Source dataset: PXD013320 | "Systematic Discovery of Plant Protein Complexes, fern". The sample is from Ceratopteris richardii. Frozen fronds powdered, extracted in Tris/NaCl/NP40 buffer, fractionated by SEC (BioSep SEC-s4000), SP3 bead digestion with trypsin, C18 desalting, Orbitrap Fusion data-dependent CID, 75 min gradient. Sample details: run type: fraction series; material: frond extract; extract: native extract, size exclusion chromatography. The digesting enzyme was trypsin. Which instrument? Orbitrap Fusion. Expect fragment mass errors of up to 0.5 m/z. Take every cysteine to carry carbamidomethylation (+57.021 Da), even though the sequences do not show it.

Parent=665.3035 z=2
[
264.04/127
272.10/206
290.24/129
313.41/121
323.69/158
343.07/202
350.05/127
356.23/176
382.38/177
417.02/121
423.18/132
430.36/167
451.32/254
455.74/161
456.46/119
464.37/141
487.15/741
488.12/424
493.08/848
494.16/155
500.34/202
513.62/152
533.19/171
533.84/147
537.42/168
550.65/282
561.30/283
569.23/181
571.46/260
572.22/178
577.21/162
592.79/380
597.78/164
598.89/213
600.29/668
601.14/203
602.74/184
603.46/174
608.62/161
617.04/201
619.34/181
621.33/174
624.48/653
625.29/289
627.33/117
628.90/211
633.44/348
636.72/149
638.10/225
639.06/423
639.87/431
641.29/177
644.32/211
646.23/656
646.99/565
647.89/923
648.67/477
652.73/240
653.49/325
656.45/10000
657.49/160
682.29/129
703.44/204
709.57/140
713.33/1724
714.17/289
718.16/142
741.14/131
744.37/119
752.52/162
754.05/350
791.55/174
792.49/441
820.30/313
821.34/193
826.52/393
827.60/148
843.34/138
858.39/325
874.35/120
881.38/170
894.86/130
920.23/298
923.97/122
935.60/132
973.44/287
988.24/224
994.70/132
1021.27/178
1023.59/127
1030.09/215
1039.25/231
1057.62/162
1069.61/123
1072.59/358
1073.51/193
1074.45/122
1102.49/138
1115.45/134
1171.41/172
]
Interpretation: QEVM[Oxidation]LGYSDSGK (prob. 75%); else QEVM[Oxidation]IGYSDSGK (prob. 25%)
Leucine and isoleucine cannot be told apart here.
Observed mass: 1328.592 Da
Peak identities (best match): 493.08 is y5, 494.16 is y5 13C, 600.29 is b5-17, 601.14 is b5-17 13C, 713.33 is y7, 714.17 is y7 13C, 820.30 is b7-17, 821.34 is b7-17 13C, 826.52 is y8, 827.60 is y8 13C, 973.44 is y9, 1072.59 is y10, 1073.51 is y10 13C